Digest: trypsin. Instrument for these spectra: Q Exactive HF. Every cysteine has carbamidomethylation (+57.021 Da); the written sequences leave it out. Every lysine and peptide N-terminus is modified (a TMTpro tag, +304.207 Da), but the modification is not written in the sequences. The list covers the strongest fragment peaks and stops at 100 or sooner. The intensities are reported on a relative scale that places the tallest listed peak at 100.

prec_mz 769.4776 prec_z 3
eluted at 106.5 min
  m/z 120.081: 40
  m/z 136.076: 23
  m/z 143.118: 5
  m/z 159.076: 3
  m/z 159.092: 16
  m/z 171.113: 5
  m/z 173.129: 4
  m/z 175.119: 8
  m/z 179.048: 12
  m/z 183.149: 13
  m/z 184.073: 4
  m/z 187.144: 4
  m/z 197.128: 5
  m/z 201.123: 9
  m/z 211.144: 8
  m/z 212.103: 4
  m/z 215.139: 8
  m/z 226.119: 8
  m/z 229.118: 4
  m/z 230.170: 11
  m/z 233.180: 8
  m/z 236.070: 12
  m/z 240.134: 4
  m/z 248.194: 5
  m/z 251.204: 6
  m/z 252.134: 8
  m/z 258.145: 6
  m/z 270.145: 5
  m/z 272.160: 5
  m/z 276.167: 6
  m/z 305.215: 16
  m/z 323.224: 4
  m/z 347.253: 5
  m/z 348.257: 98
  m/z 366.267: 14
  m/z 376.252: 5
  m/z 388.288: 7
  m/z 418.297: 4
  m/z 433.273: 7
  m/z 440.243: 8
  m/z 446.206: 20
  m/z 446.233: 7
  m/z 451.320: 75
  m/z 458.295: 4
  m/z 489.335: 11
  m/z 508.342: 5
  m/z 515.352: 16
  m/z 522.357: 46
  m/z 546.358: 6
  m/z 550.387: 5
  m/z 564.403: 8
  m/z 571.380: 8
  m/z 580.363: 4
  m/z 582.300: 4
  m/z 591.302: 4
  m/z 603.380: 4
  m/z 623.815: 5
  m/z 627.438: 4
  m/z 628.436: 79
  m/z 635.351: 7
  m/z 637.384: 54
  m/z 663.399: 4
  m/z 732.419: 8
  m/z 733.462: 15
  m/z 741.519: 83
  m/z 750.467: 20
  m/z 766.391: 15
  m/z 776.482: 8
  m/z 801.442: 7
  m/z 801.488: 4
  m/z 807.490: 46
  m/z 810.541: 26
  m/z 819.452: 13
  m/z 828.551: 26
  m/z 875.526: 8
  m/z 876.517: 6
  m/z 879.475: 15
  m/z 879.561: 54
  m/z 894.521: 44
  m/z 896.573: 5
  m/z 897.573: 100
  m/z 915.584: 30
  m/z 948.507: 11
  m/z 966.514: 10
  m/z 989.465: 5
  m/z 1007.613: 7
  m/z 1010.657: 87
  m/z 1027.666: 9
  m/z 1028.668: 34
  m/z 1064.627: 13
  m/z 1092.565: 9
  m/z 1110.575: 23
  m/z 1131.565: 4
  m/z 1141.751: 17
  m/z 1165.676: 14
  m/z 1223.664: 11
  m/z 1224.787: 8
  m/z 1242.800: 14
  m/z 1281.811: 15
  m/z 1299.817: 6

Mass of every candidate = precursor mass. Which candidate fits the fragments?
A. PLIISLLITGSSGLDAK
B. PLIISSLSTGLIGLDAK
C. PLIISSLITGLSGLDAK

The answer is C, PLIISSLITGLSGLDAK.

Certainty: 99%
Peak assignments: 143.118 = int(GL-CO), 159.076 = int(TG), 171.113 = int(GL), 173.129 = int(IS-CO), 187.144 = int(IT-CO), 197.128 = int(IT-H2O), 201.123 = int(IS), 215.139 = int(IT), 229.118 = int(LD), 240.134 = int(GLS-H2O), 258.145 = int(GLS), 272.160 = int(ITG), 305.215 = intact tag, 451.320 = y1, 515.352 = b2, 522.357 = y2, 628.436 = b3, 637.384 = y3, 741.519 = b4, 750.467 = y4, 807.490 = y5, 810.541 = b5-H2O, 828.551 = b5, 876.517 = y6-H2O, 894.521 = y6, 897.573 = b6-H2O, 915.584 = b6, 1007.613 = y7, 1010.657 = b7-H2O, 1028.668 = b7, 1064.627 = y8, 1141.751 = b8, 1165.676 = y9, 1224.787 = b9-H2O, 1242.800 = b9, 1281.811 = b10-H2O, 1299.817 = b10